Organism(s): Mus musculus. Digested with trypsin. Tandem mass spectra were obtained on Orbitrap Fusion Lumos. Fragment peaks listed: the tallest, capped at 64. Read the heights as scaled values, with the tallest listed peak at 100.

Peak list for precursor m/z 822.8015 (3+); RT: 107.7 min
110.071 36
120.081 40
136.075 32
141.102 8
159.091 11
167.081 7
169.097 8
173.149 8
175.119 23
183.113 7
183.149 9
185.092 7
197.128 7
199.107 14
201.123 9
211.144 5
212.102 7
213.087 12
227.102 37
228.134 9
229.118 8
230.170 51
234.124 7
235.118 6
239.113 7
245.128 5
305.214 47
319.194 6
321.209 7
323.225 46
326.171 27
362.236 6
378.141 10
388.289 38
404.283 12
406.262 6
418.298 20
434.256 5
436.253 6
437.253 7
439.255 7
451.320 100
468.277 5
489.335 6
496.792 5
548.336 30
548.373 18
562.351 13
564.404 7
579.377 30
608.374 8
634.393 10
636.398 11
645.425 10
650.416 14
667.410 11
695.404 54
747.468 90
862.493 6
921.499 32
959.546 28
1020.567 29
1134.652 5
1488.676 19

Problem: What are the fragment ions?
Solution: [(451.320, "y1"), (579.377, "y2"), (650.416, "y3"), (747.468, "y4"), (862.493, "y5"), (959.546, "y6"), (548.336, "b2"), (695.404, "b3"), (921.499, "b5"), (1020.567, "b6"), (562.351, "y2-NH3"), (667.410, "a3"), (141.102, "int. PA-CO"), (169.097, "int. PA"), (185.092, "int. PD-CO"), (199.107, "int. PE-CO"), (201.123, "int. EV-CO"), (213.087, "int. PD"), (227.102, "int. PE"), (228.134, "int. IN"), (229.118, "int. EV"), (245.128, "int. FP"), (326.171, "int. PEV"), (439.255, "int. PEVI"), (120.081, "Imm-F"), (305.214, "whole tag")]

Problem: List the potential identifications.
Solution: DK[TMTpro]FPEVIINFPDPAQK[TMTpro] (0.99)

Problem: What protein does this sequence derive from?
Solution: Vigilin (Hdlbp, Q8VDJ3), residues 535 to 550.

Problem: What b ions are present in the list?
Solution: b2, b3, b5 and b6.

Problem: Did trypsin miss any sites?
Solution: Missed after K2; count 1.